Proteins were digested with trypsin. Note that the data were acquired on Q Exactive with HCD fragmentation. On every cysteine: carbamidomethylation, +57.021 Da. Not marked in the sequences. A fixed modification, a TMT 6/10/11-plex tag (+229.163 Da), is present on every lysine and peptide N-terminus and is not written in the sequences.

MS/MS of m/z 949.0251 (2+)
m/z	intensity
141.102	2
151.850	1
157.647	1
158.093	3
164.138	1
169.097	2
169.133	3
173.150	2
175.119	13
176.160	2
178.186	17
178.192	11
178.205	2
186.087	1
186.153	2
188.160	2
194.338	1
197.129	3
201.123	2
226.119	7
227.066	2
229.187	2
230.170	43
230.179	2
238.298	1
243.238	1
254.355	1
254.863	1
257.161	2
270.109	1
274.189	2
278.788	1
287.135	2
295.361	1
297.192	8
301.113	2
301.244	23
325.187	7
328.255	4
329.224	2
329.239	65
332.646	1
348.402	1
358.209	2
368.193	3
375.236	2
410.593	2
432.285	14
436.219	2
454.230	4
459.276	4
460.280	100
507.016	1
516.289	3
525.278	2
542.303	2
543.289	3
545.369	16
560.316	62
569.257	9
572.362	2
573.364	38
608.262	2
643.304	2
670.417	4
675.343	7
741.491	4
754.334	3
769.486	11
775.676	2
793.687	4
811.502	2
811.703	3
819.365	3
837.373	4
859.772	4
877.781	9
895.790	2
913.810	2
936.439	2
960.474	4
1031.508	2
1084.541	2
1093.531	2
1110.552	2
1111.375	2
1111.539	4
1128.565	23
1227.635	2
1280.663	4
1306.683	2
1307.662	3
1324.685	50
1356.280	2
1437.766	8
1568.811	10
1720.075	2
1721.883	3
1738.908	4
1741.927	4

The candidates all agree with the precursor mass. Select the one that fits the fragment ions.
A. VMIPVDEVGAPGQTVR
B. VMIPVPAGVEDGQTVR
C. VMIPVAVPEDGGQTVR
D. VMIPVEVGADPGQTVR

VMIPVPAGVEDGQTVR (B). Matched b and y ions: 14 for A, 17 for B, 14 for C and 14 for D.

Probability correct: 0.99
Peak assignments:
ion	m/z
y1	175.119
y2	274.189
y3	375.236
y5	560.316
y6	675.343
y9	960.474
y10	1031.508
y11	1128.565
y12	1227.635
y13	1324.685
y14	1437.766
y15	1568.811
b1	329.239
b2	460.280
b3	573.364
b4	670.417
b5	769.486
y1-NH3	158.093
y2-NH3	257.161
y3-NH3	358.209
y5-H2O	542.303
y5-NH3	543.289
y11-H2O	1110.552
y11-NH3	1111.539
y13-H2O	1306.683
y13-NH3	1307.662
a1	301.244
a2	432.285
a3	545.369
a5	741.491
int PA-CO	141.102
int PA	169.097
int PV-CO	169.133
int GQ	186.087
int PV	197.129
int TV	201.123
int PAG	226.119
int GQT	287.135
int DGQ	301.113
int VPAG	325.187
int PAGVE	454.230
int PAGVED	569.257
tag ion	230.170